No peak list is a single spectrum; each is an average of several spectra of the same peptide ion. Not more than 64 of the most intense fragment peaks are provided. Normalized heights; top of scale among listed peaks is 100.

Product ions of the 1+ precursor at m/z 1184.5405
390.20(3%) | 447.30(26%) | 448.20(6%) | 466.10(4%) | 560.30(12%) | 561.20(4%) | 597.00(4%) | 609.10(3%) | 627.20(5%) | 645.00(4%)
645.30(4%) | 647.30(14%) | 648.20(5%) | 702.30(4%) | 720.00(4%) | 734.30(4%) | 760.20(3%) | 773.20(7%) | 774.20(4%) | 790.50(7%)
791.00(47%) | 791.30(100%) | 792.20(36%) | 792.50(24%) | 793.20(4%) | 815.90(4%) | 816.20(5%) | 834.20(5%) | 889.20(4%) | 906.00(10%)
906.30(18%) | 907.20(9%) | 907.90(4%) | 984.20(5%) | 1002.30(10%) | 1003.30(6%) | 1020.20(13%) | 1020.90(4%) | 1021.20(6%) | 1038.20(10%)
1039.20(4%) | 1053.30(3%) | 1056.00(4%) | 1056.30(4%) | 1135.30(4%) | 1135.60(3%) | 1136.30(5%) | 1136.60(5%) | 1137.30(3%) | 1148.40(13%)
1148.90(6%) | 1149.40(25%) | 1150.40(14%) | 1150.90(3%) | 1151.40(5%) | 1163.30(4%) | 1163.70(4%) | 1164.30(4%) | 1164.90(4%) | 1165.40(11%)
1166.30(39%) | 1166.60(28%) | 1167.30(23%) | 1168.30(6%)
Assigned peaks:
- y8, 791.30
- precursor-H2O, 1166.30
- y8 13C, 792.20
- y4, 447.30
- y9, 906.30
- y6, 647.30
- b10-H2O, 1020.20
- y5, 560.30
- b10, 1038.20
- y9 13C, 907.20
- y4 13C, 448.20
- y6 13C, 648.20
- y5 13C, 561.20
- b10 13C, 1039.20
Peptide matches:
1. MFDGSSIGGWK, probability 99%
Formula: C53H77N13O16S
Calculated mass: 1183.5332 Da
Cleavages seen: 6 of 10
Source protein: Glutamine synthetase (glnA, P0A9C5)
Taxon: Escherichia coli

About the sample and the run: Sample organism: Escherichia coli. Fragmentation | CID. Low-resolution MS/MS; allow 0.5 m/z on fragment masses.